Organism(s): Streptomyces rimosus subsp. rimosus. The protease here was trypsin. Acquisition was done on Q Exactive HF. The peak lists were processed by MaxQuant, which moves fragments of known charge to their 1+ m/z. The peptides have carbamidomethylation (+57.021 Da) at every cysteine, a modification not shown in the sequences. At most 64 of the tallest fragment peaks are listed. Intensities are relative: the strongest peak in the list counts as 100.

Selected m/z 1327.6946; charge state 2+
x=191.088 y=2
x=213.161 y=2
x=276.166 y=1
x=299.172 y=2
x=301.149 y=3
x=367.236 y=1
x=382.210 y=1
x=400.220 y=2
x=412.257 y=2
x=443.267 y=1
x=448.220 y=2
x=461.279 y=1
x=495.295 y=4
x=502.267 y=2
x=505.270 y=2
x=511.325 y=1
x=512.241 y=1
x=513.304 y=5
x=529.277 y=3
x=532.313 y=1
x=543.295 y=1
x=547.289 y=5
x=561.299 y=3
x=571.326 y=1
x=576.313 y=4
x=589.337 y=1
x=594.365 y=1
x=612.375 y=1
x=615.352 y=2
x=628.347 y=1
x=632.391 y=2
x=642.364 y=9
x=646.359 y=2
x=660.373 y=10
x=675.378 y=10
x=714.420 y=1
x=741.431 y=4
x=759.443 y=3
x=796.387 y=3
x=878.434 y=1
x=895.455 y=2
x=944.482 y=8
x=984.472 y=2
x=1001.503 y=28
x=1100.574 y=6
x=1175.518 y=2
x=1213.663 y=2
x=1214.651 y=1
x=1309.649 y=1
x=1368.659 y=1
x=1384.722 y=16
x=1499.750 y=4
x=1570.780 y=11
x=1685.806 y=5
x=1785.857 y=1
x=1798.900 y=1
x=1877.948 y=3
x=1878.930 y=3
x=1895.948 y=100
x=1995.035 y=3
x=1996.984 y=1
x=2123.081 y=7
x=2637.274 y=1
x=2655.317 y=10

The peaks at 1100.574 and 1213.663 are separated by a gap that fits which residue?
The gap amounts to 113.089; the matching residue is leucine or isoleucine (L/I) at residue mass 113.084.

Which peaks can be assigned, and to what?
276.166 y(2)
505.270 y(4)
576.313 y(5)
675.378 y(6)
944.482 y(9)
1001.503 y(10)
1100.574 y(11)
1213.663 y(12)
1384.722 y(14)
1499.750 y(15)
1570.780 y(16)
1685.806 y(17)
1798.900 y(18)
1895.948 y(19)
1995.035 y(20)
2123.081 y(22)
213.161 b(2)
461.279 b(4)
532.313 b(5)
589.337 b(6)
660.373 b(7)
759.443 b(8)
984.472 y(10)-NH3
1877.948 y(19)-H2O
1878.930 y(19)-NH3
443.267 b(4)-H2O
571.326 b(6)-H2O
642.364 b(7)-H2O
741.431 b(8)-H2O
299.172 internal AGAV
301.149 internal ATQ
367.236 internal LVGP
400.220 internal VATQ

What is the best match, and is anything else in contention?
LVFTAGAVPLDADGNLVGPGDVATQTR
Confidence: 99%
Not ruled out: nothing close

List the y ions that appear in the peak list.
y2, y4, y5, y6, y9, y10, y11, y12, y14, y15, y16, y17, y18, y19, y20 and y22.

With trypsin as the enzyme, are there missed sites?
No, none.

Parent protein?
Enamine/imine deaminase (yabJ1, A0ABY3YY38), residues 28 to 54.

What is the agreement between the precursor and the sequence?
Since the calculated m/z is 1327.6928, the error works out to +1.3 ppm.